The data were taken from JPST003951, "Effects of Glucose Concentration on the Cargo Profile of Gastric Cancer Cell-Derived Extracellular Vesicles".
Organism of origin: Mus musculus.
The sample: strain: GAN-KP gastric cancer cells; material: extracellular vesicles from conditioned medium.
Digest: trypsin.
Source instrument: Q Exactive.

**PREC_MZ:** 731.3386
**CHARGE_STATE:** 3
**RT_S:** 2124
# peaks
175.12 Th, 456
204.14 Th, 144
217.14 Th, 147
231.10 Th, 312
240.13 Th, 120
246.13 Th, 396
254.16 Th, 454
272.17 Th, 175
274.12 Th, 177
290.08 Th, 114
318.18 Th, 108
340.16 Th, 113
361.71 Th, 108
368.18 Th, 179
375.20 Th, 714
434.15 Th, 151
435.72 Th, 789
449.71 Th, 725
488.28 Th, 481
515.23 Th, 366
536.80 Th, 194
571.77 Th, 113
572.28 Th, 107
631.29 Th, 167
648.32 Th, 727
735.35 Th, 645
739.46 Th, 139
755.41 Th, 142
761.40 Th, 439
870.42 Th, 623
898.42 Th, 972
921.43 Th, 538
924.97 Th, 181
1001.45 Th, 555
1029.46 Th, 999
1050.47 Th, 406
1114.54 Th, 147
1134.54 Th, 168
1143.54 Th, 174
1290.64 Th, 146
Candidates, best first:
* RPHETGGYMLEC[Carbamidomethyl]LC[Carbamidomethyl]LGNGK | 99%
Modified residues: carbamidomethylation on C12 and carbamidomethylation on C14; Theoretical neutral mass: 2190.9973 Da; Explained intensity: 72%; Cleavages seen: 12 of 18; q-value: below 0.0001; Neutral mass: 2190.994 Da
Identified fragments:
- y2, 204.14
- int ET, 231.10
- int C[Carbamidomethyl]L-CO, 246.13
- b2, 254.16
- int C[Carbamidomethyl]L, 274.12
- int EC[Carbamidomethyl], 290.08
- y3, 318.18
- b7++, 368.18
- y4, 375.20
- int C[Carbamidomethyl]LC[Carbamidomethyl], 434.15
- b8++, 449.71
- y5, 488.28
- b9++, 515.23
- b10++, 571.77
- y6-NH3, 631.29
- y6, 648.32
- b7, 735.35
- y7, 761.40
- a8, 870.42
- b8, 898.42
- y8, 921.43
- b9, 1029.46
- y9, 1050.47